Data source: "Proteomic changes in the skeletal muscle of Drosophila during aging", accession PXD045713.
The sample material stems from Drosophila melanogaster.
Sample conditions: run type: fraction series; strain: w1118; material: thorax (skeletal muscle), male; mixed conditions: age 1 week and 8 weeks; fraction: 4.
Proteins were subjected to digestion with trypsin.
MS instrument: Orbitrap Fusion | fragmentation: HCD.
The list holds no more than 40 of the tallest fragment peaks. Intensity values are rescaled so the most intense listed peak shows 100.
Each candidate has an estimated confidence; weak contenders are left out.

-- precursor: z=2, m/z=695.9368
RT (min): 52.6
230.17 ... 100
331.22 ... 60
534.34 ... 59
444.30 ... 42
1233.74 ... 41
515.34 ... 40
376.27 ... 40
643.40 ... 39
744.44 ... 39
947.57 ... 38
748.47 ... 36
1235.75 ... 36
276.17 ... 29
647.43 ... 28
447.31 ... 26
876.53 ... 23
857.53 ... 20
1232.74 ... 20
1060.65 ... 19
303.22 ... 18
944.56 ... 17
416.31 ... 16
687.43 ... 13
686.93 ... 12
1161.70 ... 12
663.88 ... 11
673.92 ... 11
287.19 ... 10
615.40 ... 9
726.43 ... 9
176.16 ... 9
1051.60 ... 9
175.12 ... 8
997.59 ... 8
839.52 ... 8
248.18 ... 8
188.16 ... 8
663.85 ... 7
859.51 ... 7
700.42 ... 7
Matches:
1. [+229.1629]-TIAQTISAK[+229.1629] (confidence 99%)
Backbone bonds with an ion: 8 of 8
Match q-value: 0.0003
Organism: Drosophila melanogaster
Neutral mass: 1389.859 Da
Order not shown by the fragments: none
Fragment annotation:
376.27	y1
447.31	y2
534.34	y3
647.43	y4
748.47	y5
876.53	y6
947.57	y7
1060.65	y8
331.22	b1
444.30	b2
515.34	b3
643.40	b4
744.44	b5
857.53	b6
944.56	b7
859.51	y6-NH3
726.43	b5-H2O
839.52	b6-H2O
997.59	b8-H2O
303.22	a1
416.31	a2
615.40	a4
686.93	parent-H2O 2+
687.43	parent-NH3 2+
230.17	intact tag